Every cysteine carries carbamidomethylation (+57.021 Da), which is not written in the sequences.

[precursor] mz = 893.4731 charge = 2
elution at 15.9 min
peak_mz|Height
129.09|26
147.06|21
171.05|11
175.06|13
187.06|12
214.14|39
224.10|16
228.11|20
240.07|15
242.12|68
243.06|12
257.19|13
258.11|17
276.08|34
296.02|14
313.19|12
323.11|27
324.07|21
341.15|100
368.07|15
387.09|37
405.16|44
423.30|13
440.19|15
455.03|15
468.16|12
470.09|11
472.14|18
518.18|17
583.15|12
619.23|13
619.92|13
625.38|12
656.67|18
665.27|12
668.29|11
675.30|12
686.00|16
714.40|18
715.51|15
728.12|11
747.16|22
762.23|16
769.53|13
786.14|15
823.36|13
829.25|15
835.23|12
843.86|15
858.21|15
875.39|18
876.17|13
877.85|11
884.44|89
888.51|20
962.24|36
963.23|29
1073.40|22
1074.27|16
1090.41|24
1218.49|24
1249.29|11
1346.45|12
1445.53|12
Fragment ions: 147.06 is y1, 276.08 is y2, 405.16 is y3, 518.18 is y4, 619.23 is y5, 875.39 is y7, 962.24 is y8, 1090.41 is y9, 1218.49 is y10, 1346.45 is y11, 1445.53 is y12, 242.12 is b2, 341.15 is b3, 440.19 is b4, 129.09 is y1-H2O, 258.11 is y2-H2O, 387.09 is y3-H2O, 1073.40 is y9-NH3, 224.10 is b2-H2O, 323.11 is b3-H2O, 214.14 is a2, 313.19 is a3, 668.29 is a6, 884.44 is prec-H2O^2+, 1074.27 is y9-NH3 isotope
Suggested sequence: QLVVQQQSQQTIEEK (0.99)
PTMs: none | Chemical formula: C75H128N22O28 | Calculated monoisotopic mass: 1784.9268 Da | Error: +2.7 ppm | Bonds covered: 12 of 14 | Protein: Nucleosome-remodeling factor subunit NURF301 (E(bx), Q9W0T1) | Residues the ladder does not order: Q1-L2

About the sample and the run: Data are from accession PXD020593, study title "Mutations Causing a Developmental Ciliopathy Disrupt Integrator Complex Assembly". The study covers Drosophila melanogaster and Homo sapiens. The sample: strain: S2. Proteolytic enzyme: trypsin. Analysis was carried out on Orbitrap Fusion. Fragment tolerance: 0.5 m/z.